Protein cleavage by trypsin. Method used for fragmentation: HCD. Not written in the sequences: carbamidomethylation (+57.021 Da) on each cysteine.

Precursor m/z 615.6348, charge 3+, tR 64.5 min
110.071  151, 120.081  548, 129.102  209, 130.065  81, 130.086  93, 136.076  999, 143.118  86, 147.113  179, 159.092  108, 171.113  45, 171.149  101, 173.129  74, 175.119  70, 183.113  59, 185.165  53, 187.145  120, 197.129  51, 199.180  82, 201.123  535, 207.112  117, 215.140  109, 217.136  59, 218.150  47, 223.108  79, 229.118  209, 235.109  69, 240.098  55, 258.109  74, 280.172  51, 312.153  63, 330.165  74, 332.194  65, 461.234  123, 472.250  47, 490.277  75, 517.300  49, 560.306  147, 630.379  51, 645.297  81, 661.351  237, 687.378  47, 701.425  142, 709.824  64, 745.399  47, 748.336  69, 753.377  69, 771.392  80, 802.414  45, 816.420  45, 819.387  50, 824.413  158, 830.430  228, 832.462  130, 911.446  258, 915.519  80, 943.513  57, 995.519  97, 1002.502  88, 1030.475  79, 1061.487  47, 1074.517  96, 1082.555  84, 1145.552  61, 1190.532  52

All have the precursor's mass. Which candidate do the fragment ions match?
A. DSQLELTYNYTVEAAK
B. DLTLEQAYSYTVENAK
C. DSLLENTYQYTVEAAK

Choice B (DLTLEQAYSYTVENAK).

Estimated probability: 0.99
Assignments:
129.102  y1-H2O
130.086  y1-NH3
136.076  imm Y
147.113  y1
187.145  int. LT-CO
197.129  int. LT-H2O
201.123  a2
215.140  int. LT
218.150  y2
229.118  b2
240.098  int. EQ-H2O
258.109  int. EQ
312.153  b3-H2O
330.165  b3
332.194  y3
461.234  y4
560.306  y5
661.351  y6
753.377  b7-H2O
771.392  b7
824.413  y7
911.446  y8
1074.517  y9
1145.552  y10
Likely also present: FSYMAIIEGAK (2+), giving b2 235.109, y5 517.300, y6 630.379, y8 832.462, y9 995.519, y10 1082.555